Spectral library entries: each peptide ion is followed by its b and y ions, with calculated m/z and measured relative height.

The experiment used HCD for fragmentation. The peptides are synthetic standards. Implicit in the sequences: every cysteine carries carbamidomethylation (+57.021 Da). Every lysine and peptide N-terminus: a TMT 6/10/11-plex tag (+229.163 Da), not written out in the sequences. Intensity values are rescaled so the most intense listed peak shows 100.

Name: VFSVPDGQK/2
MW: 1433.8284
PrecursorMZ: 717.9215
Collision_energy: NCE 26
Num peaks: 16
329.239 32 b_1
376.276 11 y_1
387.221 5 y_5²⁺
476.307 15 b_2
504.334 2 y_2
561.356 63 y_3
563.339 26 b_3
662.407 61 b_4
676.383 4 y_4
773.435 100 y_5
872.504 7 y_6
874.487 38 b_6
931.509 1 b_7
959.536 13 y_7
1059.567 3 b_8
1106.604 29 y_8

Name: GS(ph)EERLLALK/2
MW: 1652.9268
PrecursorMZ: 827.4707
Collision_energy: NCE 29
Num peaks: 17
287.192 11 b_1
376.276 100 y_1
454.190 14 b_2
471.837 24 y_6²⁺
489.360 29 y_2
536.358 42 y_7²⁺
560.397 32 y_3
600.879 29 y_8²⁺
673.481 17 y_4
684.378 6 y_9²⁺
712.275 10 b_4
786.565 27 y_5
868.376 7 b_5
942.666 22 y_6
1071.709 21 y_7
1200.751 17 y_8
1278.666 10 b_9

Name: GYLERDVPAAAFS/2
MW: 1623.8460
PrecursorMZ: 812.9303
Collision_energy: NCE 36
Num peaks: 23
106.050 2 y_1
253.118 37 y_2
287.192 15 b_1
324.155 1 y_3
450.255 16 b_2
482.258 88 b_6²⁺
531.793 15 b_7²⁺
580.319 15 b_8²⁺
615.838 48 b_9²⁺
651.356 100 b_10²⁺
662.351 6 y_7
686.875 91 b_11²⁺
692.382 18 b_4
760.409 33 b_12²⁺
848.483 2 b_5
933.479 10 y_9
963.510 23 b_6
1062.578 8 b_7
1175.605 4 y_11
1230.668 3 b_9
1301.705 5 b_10
1338.669 3 y_12
1372.742 10 b_11

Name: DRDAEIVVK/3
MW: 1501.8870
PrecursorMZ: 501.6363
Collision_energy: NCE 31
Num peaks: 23
238.176 2 y_2²⁺
251.153 3 b_2²⁺
287.710 2 y_3²⁺
308.666 28 b_3²⁺
344.185 6 b_4²⁺
345.197 4 b_1
376.276 35 y_1
408.706 52 b_5²⁺
465.248 29 b_6²⁺
475.344 59 y_2
501.298 100 b_2
514.782 40 b_7²⁺
564.317 12 b_8²⁺
574.413 33 y_3
579.856 8 y_8²⁺
687.362 1 b_4
687.497 14 y_4
816.405 6 b_5
816.539 1 y_5
887.576 7 y_6
929.489 6 b_6
1028.557 5 b_7
1127.626 2 b_8

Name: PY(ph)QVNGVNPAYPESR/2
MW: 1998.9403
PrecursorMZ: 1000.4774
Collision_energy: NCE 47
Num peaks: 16
175.119 69 y_1
262.151 100 y_2
391.194 5 y_3
410.203 5 y_7²⁺
488.246 58 y_4
570.253 36 b_2
651.310 17 y_5
698.311 67 b_3
722.347 4 y_6
797.380 21 b_4
819.400 31 y_7
911.423 21 b_5
933.442 7 y_8
968.444 23 b_6
1089.532 23 y_10
1181.555 5 b_8

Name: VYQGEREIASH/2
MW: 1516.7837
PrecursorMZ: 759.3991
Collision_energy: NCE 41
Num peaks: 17
156.077 100 y_1
243.109 27 y_2
314.146 13 y_3
329.239 50 b_1
481.766 10 b_6²⁺
492.302 29 b_2
546.288 8 b_7²⁺
602.830 10 b_8²⁺
620.361 29 b_3
638.348 8 b_9²⁺
677.382 12 b_4
681.864 7 b_10²⁺
712.374 10 y_6
806.425 22 b_5
898.438 8 y_8
1091.568 8 b_7
1189.560 31 y_10

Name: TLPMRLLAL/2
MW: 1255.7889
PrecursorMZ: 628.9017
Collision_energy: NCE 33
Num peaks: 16
132.102 11 y_1
203.139 29 y_2
316.223 5 y_3
331.218 74 b_1
414.752 53 b_5²⁺
444.302 100 b_2
471.294 17 b_6²⁺
527.836 58 b_7²⁺
541.355 4 b_3
563.354 80 b_8²⁺
585.408 4 y_5
672.395 13 b_4
716.449 3 y_6
813.502 63 y_7
926.586 27 y_8
1054.664 4 b_7

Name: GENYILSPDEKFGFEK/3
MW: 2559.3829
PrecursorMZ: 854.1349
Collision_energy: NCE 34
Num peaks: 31
287.192 8 b_1
376.276 37 y_1
416.234 24 b_2
505.318 12 y_2
530.277 22 b_3
607.371 27 y_6²⁺
652.387 7 y_3
671.892 100 y_7²⁺
693.341 46 b_4
709.408 28 y_4
729.406 2 y_8²⁺
777.932 37 y_9²⁺
806.425 47 b_5
821.448 33 y_10²⁺
852.964 20 b_11²⁺
856.477 26 y_5
877.990 22 y_11²⁺
919.509 29 b_6
926.498 8 b_12²⁺
934.532 10 y_12²⁺
955.009 3 b_13²⁺
1006.541 21 b_7
1016.064 4 y_13²⁺
1028.543 3 b_14²⁺
1093.065 6 b_15²⁺
1213.734 2 y_6
1218.620 16 b_9
1342.777 2 y_7
1347.663 3 b_10
1554.857 3 y_9
1641.889 1 y_10

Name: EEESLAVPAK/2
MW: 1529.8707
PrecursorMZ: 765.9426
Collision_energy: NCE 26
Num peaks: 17
359.213 9 b_1
376.276 13 y_1
447.313 2 y_2
488.255 9 b_2
544.366 100 y_3
617.298 12 b_3
643.434 16 y_4
704.330 9 b_4
714.471 15 y_5
817.414 16 b_5
827.555 5 y_6
888.451 30 b_6
914.587 8 y_7
987.520 58 b_7
1043.630 5 y_8
1155.609 3 b_9
1172.672 4 y_9

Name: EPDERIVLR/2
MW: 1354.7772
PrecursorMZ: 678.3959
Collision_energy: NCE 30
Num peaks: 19
175.119 44 y_1
288.203 4 y_2
328.732 3 y_5²⁺
359.213 65 b_1
387.271 4 y_3
393.253 29 y_6²⁺
428.722 3 b_5²⁺
485.264 1 b_6²⁺
499.293 75 y_8²⁺
500.355 9 y_4
534.798 6 b_7²⁺
571.292 100 b_3
591.340 16 b_8²⁺
700.335 15 b_4
785.499 67 y_6
856.436 4 b_5
997.579 42 y_8
1068.589 5 b_7
1181.673 34 b_8

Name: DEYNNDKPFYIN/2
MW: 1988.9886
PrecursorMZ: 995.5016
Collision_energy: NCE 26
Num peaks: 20
345.197 6 b_1
474.240 5 b_2
637.303 4 b_3
653.329 8 y_5
669.341 20 b_7²⁺
717.867 3 b_8²⁺
751.346 4 b_4
791.401 19 b_9²⁺
865.389 3 b_5
872.933 67 b_10²⁺
929.475 100 b_11²⁺
980.416 62 b_6
1010.587 41 y_6
1125.614 2 y_7
1239.657 2 y_8
1337.674 12 b_7
1353.700 3 y_9
1516.763 2 y_10
1581.795 1 b_9
1645.806 4 y_11

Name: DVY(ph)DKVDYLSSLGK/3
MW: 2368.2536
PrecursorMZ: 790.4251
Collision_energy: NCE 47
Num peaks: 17
345.197 100 b_1
376.276 46 y_1
433.297 49 y_2
444.266 27 b_2
546.381 16 y_3
580.294 7 b_5²⁺
629.828 4 b_6²⁺
633.413 16 y_4
687.341 18 b_7²⁺
720.445 21 y_5
768.873 1 b_8²⁺
784.477 3 y_10²⁺
802.322 29 b_4
833.529 7 y_6
996.593 8 y_7
1111.620 4 y_8
1210.688 2 y_9